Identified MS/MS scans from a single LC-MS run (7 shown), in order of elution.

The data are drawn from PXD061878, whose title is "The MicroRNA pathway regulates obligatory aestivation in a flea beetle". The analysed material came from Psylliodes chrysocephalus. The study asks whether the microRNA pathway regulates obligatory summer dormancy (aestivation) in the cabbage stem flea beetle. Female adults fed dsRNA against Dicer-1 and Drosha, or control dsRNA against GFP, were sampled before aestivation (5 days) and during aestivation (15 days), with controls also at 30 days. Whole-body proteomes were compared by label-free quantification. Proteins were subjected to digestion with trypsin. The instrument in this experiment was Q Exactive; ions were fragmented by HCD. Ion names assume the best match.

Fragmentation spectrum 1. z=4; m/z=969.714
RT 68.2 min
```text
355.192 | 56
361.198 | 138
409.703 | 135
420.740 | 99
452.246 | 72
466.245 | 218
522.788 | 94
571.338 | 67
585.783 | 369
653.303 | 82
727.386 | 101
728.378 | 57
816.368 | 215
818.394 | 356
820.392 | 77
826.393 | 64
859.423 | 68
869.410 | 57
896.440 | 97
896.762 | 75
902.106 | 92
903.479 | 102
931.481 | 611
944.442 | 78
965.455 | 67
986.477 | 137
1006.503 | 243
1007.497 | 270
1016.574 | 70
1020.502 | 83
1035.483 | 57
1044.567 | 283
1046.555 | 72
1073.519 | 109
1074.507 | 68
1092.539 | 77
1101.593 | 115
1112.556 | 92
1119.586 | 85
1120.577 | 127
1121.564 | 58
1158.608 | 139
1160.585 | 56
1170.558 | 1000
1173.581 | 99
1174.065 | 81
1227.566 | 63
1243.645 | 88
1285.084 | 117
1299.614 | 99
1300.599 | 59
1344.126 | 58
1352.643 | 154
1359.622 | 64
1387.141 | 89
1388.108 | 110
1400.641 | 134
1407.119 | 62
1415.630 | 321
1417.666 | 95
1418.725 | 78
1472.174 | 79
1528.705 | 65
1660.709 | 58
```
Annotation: 361.20 [y2 +WR] | 653.30 [y4 +YE] | 816.37 [y5 +Y] | 986.48 [y7 +GI] | 1073.52 [y8 +S] | 1170.56 [y9 +P] | 585.78 [y9^2+] | 1299.61 [y10 +E] | 1400.64 [y11 +T] | 1528.71 [y12 +Q] | 1112.56 [y18^2+] | 1227.57 [y20^2+ +DD] | 1285.08 [y21^2+ +D] | 1387.14 [y23^2+ +GF] | 1415.63 [y24^2+ +G] | 1472.17 [y25^2+ +I] | 571.34 [b5] | 818.39 [b7 +SC(cam)] | 409.70 [b7^2+] | 931.48 [b8 +L] | 466.25 [b8^2+] | 1044.57 [b9 +I] | 522.79 [b9^2+] | 1101.59 [b10 +G] | 1158.61 [b11 +G] | 1035.48 [b19^2+] | 1173.58 [b21^2+ +LY] | 1352.64 [b24^2+ +QTE] | 902.11 [b24^3+] | 1074.51 [b29^3+] | 1407.12 [y24-NH3^2+] | 1344.13 [b24-NH3^2+] | 1016.57 [a9]
Shortlist:
- RPFGISC(cam)LIGGFDDDGKPHLYQTEPSGIYYEWR at M+2: confident
Bonds covered: 19 of 32
Source protein: Proteasome subunit alpha type (PSYICH_LOCUS9129, A0A9P0CYY3)
Organism: Psylliodes chrysocephalus

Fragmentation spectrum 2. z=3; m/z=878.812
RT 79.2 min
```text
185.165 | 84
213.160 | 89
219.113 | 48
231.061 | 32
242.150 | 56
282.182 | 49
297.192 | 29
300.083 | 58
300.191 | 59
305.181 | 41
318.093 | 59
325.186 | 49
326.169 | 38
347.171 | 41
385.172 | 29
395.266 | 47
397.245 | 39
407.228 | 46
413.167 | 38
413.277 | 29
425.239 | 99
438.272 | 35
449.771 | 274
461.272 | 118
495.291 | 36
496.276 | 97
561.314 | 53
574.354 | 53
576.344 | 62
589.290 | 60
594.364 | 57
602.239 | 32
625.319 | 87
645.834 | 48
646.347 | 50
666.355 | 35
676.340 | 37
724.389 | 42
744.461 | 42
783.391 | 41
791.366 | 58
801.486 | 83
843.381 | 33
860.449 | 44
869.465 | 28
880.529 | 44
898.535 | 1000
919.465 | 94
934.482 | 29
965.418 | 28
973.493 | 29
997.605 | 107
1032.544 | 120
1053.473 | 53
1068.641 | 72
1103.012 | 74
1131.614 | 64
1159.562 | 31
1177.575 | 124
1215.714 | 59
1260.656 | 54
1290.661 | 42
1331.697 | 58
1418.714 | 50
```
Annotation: 305.18 [y3 +GTK] | 461.27 [y5 +GV] | 574.35 [y6 +I] | 744.46 [y8 +GL] | 801.49 [y9 +G] | 898.54 [y10 +P] | 449.77 [y10^2+] | 997.61 [y11 +V] | 1068.64 [y12 +A] | 1215.71 [y13 +F] | 1260.66 [y24^2+] | 213.16 [b2 +IV] | 300.19 [b3 +S] | 413.28 [b4 +L] | 576.34 [b5 +Y] | 934.48 [b8 +TEQ] | 1177.58 [b10 +NE] | 1290.66 [b11 +L] | 1418.71 [b12 +Q] | 880.53 [y10-H2O] | 282.18 [b3-H2O] | 395.27 [b4-H2O] | 1159.56 [b10-H2O] | 185.17 [a2] | 219.11 [internal-FA] | 242.15 [internal-LQ] | 325.19 [internal-AVPG] | 347.17 [internal-QFA] | 438.27 [internal-PGGLI] | 495.29 [internal-PGGLIG]
Shortlist:
- IVSLYTEQNELQFAVPGGLIGVGTK at M+1: confident
Bonds covered: 17 of 24
Source protein: protein-synthesizing GTPase (PSYICH_LOCUS9084, A0A9P0GA73)
Organism: Psylliodes chrysocephalus

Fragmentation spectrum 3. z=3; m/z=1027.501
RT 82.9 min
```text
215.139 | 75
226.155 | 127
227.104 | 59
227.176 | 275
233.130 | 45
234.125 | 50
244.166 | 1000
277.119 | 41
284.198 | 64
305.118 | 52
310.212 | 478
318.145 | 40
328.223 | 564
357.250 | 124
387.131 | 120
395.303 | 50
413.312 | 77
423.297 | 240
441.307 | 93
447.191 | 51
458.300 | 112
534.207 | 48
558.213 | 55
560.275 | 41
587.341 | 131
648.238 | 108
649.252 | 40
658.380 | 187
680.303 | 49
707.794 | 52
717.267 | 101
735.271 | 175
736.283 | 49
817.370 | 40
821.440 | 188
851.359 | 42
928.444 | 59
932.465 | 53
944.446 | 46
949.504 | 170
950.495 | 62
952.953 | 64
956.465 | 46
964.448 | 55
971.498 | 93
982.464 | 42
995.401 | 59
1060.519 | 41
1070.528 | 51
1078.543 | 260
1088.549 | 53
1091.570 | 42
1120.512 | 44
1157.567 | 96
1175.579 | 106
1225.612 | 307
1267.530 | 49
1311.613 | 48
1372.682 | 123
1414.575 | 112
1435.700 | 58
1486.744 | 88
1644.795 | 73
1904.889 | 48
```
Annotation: 244.17 [y2 +PK] | 357.25 [y3 +I] | 458.30 [y4 +T] | 587.34 [y5 +E] | 658.38 [y6 +A] | 821.44 [y7 +Y] | 949.50 [y8 +Q] | 1078.54 [y9 +E] | 1225.61 [y10 +F] | 1372.68 [y11 +F] | 1644.80 [y14 +GTN] | 1904.89 [y16 +PY] | 952.95 [y16^2+] | 227.18 [b2 +LI] | 328.22 [b3 +T] | 441.31 [b4 +L] | 1088.55 [b9] | 1175.58 [b10 +S] | 1435.70 [b12 +PY] | 226.16 [y2-H2O] | 932.47 [y8-NH3] | 944.45 [y16-NH3^2+] | 310.21 [b3-H2O] | 423.30 [b4-H2O] | 1070.53 [b9-H2O] | 1157.57 [b10-H2O] | 413.31 [a4] | 215.14 [internal-IT] | 227.10 [internal-PE] | 277.12 [internal-FE] | 318.15 [internal-PYG] | 387.13 [internal-PEC(cam)] | 680.30 [internal-PYGTNF]
Shortlist:
- LITLPEC(cam)FNSPYGTNFFEQYAETIPK at M+1: confident
Bonds covered: 16 of 25
Source protein: omega-amidase (PSYICH_LOCUS385, A0A9P0CJT4)
Organism: Psylliodes chrysocephalus

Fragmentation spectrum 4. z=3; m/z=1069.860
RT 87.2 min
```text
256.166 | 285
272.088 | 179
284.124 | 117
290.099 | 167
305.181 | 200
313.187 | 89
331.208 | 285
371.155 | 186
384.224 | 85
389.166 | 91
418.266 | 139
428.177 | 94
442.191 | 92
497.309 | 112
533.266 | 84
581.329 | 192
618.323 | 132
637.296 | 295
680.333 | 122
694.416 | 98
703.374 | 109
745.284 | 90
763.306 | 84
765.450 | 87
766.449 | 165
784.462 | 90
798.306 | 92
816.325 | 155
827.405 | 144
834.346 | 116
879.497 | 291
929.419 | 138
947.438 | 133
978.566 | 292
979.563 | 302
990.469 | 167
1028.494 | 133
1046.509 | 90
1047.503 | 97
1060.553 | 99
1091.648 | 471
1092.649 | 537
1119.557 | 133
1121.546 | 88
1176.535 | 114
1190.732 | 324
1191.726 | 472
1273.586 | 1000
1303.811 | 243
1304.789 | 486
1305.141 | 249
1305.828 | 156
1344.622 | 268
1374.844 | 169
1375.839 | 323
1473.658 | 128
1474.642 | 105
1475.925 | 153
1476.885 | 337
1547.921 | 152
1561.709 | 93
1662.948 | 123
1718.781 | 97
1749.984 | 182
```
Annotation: 331.21 [y3 +GVR] | 533.27 [y5 +SD] | 680.33 [y6 +F] | 827.41 [y7 +F] | 990.47 [y8 +Y] | 1176.54 [y10 +GE] | 1273.59 [y11 +P] | 637.30 [y11^2+] | 1344.62 [y12 +A] | 1473.66 [y13 +E] | 1718.78 [y16 +GTS] | 256.17 [b3 +ALA] | 497.31 [b6 +LGA] | 784.46 [b9 +STV] | 766.45 [b9-H2O] | 284.12 [internal-PGE] | 313.19 [internal-ALGA] | 389.17 [internal-TSEA]
Shortlist:
- ALALGASTVMMGSLLAGTSEAPGEYFFSDGVR at M+2: probable
Bonds covered: 13 of 31
Source protein: Inosine-5'-monophosphate dehydrogenase (PSYICH_LOCUS4402, A0A9P0CPT9)
Organism: Psylliodes chrysocephalus

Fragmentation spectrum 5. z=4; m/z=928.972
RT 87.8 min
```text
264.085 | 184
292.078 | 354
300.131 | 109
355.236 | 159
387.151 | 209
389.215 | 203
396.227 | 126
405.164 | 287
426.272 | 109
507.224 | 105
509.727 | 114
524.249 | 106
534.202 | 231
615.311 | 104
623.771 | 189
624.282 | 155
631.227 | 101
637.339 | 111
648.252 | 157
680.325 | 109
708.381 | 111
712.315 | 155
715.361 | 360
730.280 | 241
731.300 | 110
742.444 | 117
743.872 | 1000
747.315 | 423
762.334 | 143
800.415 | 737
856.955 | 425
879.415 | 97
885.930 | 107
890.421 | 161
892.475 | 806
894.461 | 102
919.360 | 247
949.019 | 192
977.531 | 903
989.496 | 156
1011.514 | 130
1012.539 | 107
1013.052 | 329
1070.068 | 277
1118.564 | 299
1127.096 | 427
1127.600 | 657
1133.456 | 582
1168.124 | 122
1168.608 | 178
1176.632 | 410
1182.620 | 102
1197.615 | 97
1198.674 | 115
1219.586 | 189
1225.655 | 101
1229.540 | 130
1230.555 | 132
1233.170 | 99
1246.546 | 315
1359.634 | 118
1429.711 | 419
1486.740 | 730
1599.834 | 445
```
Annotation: 389.22 [y3 +VDR] | 762.33 [y6 +EED] | 890.42 [y7 +K] | 989.50 [y8 +V] | 1219.59 [y10 +TE] | 1429.71 [y12 +PL] | 715.36 [y12^2+] | 1486.74 [y13 +G] | 743.87 [y13^2+] | 1599.83 [y14 +L] | 800.42 [y14^2+] | 856.96 [y15^2+ +I] | 892.48 [y16^2+ +A] | 949.02 [y17^2+ +L] | 977.53 [y18^2+ +G] | 1013.05 [y19^2+ +A] | 1070.07 [y20^2+ +N] | 1127.10 [y21^2+ +N] | 1176.63 [y22^2+ +V] | 1233.17 [y23^2+ +L] | 292.08 [b2 +C(cam)M] | 405.16 [b3 +L] | 534.20 [b4 +E] | 648.25 [b5 +N] | 747.32 [b6 +V] | 919.36 [b8 +GD] | 1133.46 [b10 +VD] | 1246.55 [b11 +L] | 1359.63 [b12 +L] | 1118.56 [y21-NH3^2+] | 1168.12 [y22-NH3^2+] | 387.15 [b3-H2O] | 631.23 [b5-NH3] | 730.28 [b6-NH3] | 1229.54 [b11-NH3] | 264.09 [a2] | 300.13 [internal-NNA] | 355.24 [internal-GLAI] | 1127.60 [y21^2+ isotope]
Shortlist:
- C(cam)MLENVGDVDLLVNNAGLAILGPLTEVKEEDVDR at M+2: confident
Bonds covered: 24 of 33
Source protein: Ketoreductase domain-containing protein (PSYICH_LOCUS8297, A0A9P0CQE6)
Organism: Psylliodes chrysocephalus

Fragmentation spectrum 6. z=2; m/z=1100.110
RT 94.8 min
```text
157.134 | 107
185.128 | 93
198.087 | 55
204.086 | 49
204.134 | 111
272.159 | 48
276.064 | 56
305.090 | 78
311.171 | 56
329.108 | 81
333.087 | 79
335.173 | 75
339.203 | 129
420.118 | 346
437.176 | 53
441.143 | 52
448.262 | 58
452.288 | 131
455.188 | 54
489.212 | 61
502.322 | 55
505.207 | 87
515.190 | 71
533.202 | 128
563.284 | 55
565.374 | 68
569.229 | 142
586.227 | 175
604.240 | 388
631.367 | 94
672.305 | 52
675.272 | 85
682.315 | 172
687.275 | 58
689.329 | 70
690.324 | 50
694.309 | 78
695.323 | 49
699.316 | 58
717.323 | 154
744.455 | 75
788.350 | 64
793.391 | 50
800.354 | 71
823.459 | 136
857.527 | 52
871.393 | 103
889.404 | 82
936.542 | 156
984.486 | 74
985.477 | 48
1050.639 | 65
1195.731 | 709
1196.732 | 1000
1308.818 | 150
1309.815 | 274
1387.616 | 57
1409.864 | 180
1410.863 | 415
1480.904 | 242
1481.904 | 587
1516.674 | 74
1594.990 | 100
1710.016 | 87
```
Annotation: 502.32 [y4] | 631.37 [y5 +E] | 744.46 [y6 +I] | 857.53 [y7 +L] | 1195.73 [y10 +PIQ] | 1308.82 [y11 +L] | 1409.86 [y12 +T] | 1480.90 [y13 +A] | 185.13 [b2 +AI] | 272.16 [b3 +S] | 489.21 [b5 +GC(cam)] | 604.24 [b6 +D] | 717.32 [b7 +I] | 788.35 [b8 +A] | 889.40 [b9 +T] | 311.17 [b4-H2O] | 586.23 [b6-H2O] | 699.32 [b7-H2O] | 871.39 [b9-H2O] | 984.49 [b10-H2O] | 157.13 [a2] | 689.33 [a7] | 305.09 [internal-SGC(cam)] | 333.09 [internal-GC(cam)D] | 339.20 [internal-PIQ] | 420.12 [internal-SGC(cam)D] | 452.29 [internal-LPIQ] | 565.37 [internal-PIQLI] | 1196.73 [y10 isotope] | 1309.82 [y11 isotope] | 1410.86 [y12 isotope] | 1481.90 [y13 isotope]
Shortlist:
- AISGC(cam)DIATLPIQLIEELIK at M+2: confident
Bonds covered: 12 of 19
Source protein: Transaldolase (PSYICH_LOCUS3816, A0A9P0G939)
Organism: Psylliodes chrysocephalus

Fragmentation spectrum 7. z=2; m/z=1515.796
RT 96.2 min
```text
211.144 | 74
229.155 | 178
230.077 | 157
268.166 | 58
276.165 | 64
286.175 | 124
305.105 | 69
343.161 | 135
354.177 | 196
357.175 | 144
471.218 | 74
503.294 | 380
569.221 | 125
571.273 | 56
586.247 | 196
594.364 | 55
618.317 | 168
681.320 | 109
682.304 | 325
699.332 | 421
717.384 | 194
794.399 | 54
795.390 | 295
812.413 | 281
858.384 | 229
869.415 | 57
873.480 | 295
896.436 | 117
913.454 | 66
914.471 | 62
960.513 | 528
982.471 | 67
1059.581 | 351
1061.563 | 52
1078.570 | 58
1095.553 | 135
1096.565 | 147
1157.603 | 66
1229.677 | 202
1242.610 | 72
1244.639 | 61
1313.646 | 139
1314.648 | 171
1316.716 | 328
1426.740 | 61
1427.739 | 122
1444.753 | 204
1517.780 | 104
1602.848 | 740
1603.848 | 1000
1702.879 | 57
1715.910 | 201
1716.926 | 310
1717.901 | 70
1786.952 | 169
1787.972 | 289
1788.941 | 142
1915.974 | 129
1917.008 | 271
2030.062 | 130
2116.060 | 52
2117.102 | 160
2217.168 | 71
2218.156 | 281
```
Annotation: 276.17 [y2 +TR] | 503.29 [y4 +NL] | 618.32 [y5 +D] | 717.38 [y6 +V] | 873.48 [y8 +GV] | 960.51 [y9 +S] | 1059.58 [y10 +V] | 1229.68 [y12 +GI] | 1316.72 [y13 +S] | 1444.75 [y14 +Q] | 1602.85 [y16 +SA] | 1715.91 [y17 +I] | 1786.95 [y18 +A] | 1915.97 [y19 +E] | 2217.17 [y22 +TSL] | 230.08 [b2 +DN] | 343.16 [b3 +L] | 471.22 [b4 +Q] | 586.25 [b5 +D] | 699.33 [b6 +L] | 812.41 [b7 +I] | 913.45 [b8 +T] | 1242.61 [b11 +SLE] | 1313.65 [b12 +A] | 1426.74 [b13 +I] | 1427.74 [y14-NH3] | 569.22 [b5-NH3] | 681.32 [b6-H2O] | 682.30 [b6-NH3] | 794.40 [b7-H2O] | 795.39 [b7-NH3] | 896.44 [b8-NH3] | 982.47 [b9-H2O] | 1095.55 [b10-H2O] | 1096.57 [b10-NH3] | 357.18 [internal-LQD] | 1314.65 [b12 isotope] | 1603.85 [y16 isotope] | 1716.93 [y17 isotope] | 2218.16 [y22 isotope]
Shortlist:
- DNLQDLITSLEAISAQSGIVSGVVDNLTR at M+2: confident
Bonds covered: 21 of 28
Source protein: Talin-2 (PSYICH_LOCUS14856, A0A9P0D632)
Organism: Psylliodes chrysocephalus